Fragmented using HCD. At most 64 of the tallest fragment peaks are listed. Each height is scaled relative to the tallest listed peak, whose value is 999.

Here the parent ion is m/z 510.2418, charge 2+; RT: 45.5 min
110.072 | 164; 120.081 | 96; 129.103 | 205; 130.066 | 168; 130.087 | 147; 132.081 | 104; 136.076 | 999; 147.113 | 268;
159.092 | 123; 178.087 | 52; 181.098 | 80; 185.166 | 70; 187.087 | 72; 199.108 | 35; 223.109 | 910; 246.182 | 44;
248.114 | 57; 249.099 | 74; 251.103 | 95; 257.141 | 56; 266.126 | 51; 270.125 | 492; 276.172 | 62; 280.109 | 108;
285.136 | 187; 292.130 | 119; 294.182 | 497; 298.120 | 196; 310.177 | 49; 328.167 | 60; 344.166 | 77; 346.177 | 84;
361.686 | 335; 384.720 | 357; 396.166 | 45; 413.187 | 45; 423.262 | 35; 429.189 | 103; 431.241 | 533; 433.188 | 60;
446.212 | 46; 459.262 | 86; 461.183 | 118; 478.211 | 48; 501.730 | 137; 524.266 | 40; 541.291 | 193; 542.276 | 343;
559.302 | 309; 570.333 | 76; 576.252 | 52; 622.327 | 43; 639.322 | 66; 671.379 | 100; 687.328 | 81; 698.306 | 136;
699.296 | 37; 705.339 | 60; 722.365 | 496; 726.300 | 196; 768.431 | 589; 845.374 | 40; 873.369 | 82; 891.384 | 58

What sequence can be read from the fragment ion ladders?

A precursor at m/z 510.2418 with charge 2+ means a neutral mass of 1018.469 Da.

Reading the y ions from the C-terminus, with water plus a proton (19.018) as the start:
y1 147.113: +128.095 = K
y2 294.182: +147.069 = F
y3 431.241: +137.059 = H
y4 559.302: +128.061 = Q
y5 722.365: +163.063 = Y
Difference between MH+ and the last y ion: 297.11 = unidentified residues

Here is the b series, read from the N-terminus and starting from a proton (1.007):
b(n) 298.120: +297.113 = unidentified residues
b(n) 461.183: +163.063 = Y
b(n) 726.300: +265.117 = a gap that may be H + Q (this step gives no order)
b(n) 873.369: +147.069 = F
Gap between the last b ion and the whole peptide (MH+, less water): 128.10 = K

From these steps alone: [297.113 Da]YQHFK.

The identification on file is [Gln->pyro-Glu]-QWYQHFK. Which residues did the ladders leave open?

The gap of 297.113 is [Gln->pyro-Glu]-QW, calculated 297.111.
Calculated mass 1018.466 Da; observed 1018.469 Da.

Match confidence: 99%
Peak annotations: {"136.08": "Imm-Y", "431.24": "y3", "294.18": "y2", "722.37": "y5", "270.13": "a2", "542.28": "y4-NH3", "361.69": "y5^2", "559.30": "y4", "147.11": "y1", "129.10": "y1-H2O", "726.30": "b5", "298.12": "b2", "541.29": "y4-H2O", "285.14": "internal-HF", "110.07": "Imm-H", "130.09": "y1-NH3", "501.73": "parent-NH3^2", "698.31": "a5", "159.09": "Imm-W", "292.13": "internal-YQ", "461.18": "b3", "280.11": "b2-H2O", "429.19": "internal-YQH", "120.08": "Imm-F", "873.37": "b6", "276.17": "y2-H2O", "705.34": "y5-NH3", "433.19": "a3", "257.14": "internal-HF-CO", "266.13": "internal-QH", "478.21": "internal-WYQ", "446.21": "y6-NH3^2", "845.37": "a6"}